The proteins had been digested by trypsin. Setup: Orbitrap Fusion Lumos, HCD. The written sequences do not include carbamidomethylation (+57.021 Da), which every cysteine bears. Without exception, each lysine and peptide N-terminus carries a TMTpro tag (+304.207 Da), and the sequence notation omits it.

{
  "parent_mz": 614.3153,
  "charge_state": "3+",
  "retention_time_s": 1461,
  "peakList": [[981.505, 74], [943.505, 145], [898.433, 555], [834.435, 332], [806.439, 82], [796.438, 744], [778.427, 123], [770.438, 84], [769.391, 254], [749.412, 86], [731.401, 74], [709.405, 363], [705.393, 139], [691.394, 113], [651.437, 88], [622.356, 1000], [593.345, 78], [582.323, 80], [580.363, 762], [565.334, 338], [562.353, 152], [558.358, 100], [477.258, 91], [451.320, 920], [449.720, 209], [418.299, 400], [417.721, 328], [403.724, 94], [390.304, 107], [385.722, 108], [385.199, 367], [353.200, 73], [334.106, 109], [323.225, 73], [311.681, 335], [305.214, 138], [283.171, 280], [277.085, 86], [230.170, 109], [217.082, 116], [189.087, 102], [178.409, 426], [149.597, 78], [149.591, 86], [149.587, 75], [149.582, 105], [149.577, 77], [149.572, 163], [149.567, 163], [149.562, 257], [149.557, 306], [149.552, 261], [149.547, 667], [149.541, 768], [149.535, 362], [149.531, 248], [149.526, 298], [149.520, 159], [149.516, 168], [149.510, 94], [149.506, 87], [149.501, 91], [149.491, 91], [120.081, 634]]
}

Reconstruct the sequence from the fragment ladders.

From precursor m/z 614.3153 and charge 3+, the neutral mass comes to 1839.924 Da.

The y-ion series, read from the C-terminus, with a start of 19.018 (water plus a proton):
y1 451.320: +432.302 = K(+304.21)
y2 580.363: +129.043 = E
y3 709.405: +129.042 = E
y4 796.438: +87.033 = S
y5 943.505: +147.067 = F
Final y -> MH+: 897.43 = a gap (residues unknown)

From a start of one proton (1.007), the b ions read from the N-terminal end:
b1 418.299: +417.292 = L/I with the terminal +304.21
b2 565.334: +147.035 = M(+15.99)
b3 622.356: +57.022 = G
b4 769.391: +147.035 = M(+15.99)
b5 898.433: +129.042 = E

The peptide that matches is IM[+15.9949]GM[+15.9949]EFSEEK, with a calculated mass of 1839.924 Da. Caveat: nothing in these steps tells L from I.

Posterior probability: 0.99
Peak annotations: 622.36 = b3, 451.32 = y1, 580.36 = y2, 796.44 = y4, 120.08 = Imm-F, 898.43 = b5, 418.30 = b1, 709.41 = y3, 565.33 = b2, 834.44 = b5-CH4SO, 769.39 = b4, 562.35 = y2-H2O, 943.51 = y5, 705.39 = b4-CH4SO, 305.21 = tag ion, 778.43 = y4-H2O, 217.08 = int(SE), 691.39 = y3-H2O, 334.11 = int(GM[+15.9949]E), 390.30 = a1, 189.09 = int(SE-CO), 558.36 = b3-CH4SO, 277.09 = int(M[+15.9949]E), 981.51 = b6-CH4SO